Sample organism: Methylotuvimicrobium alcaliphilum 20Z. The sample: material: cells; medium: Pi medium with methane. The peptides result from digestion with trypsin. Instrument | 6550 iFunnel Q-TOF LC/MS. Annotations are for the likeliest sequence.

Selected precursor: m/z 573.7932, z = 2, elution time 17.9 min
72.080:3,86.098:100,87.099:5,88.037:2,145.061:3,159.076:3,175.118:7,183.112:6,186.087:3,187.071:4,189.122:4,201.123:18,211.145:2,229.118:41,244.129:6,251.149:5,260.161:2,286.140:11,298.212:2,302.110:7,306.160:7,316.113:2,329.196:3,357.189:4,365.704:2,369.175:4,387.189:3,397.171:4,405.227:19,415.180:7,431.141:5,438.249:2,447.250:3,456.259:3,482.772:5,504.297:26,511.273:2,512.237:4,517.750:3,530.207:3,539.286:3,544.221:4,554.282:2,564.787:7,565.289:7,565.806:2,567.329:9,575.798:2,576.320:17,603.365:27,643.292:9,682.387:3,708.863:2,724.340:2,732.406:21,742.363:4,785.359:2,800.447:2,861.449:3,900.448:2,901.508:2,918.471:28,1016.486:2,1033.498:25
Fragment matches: 72.080 immonium V | 86.098 immonium L/I | 159.076 internal GE-CO | 175.118 y1 | 187.071 internal GE | 201.123 a2 | 229.118 b2 | 286.140 b3 | 298.212 internal VVV | 306.160 y2 | 316.113 internal GEE | 387.189 a4 | 397.171 b4-H2O | 405.227 y3 | 415.180 b4 | 431.141 internal DGEE | 504.297 y4 | 544.221 b5 | 564.787 prec-H2O++ | 565.289 prec-H2O++ iso1 | 603.365 y5 | 643.292 b6 | 732.406 y6 | 742.363 b7 | 861.449 y7 | 918.471 y8 | 1033.498 y9
Peptide call: IDGEEVVVMR, very strong
Modified residues: none
Explained intensity: 74%
Bonds covered: 9 of 9
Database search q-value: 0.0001
Neutral mass: 1145.572 Da
Order not fixed by the main ion series: none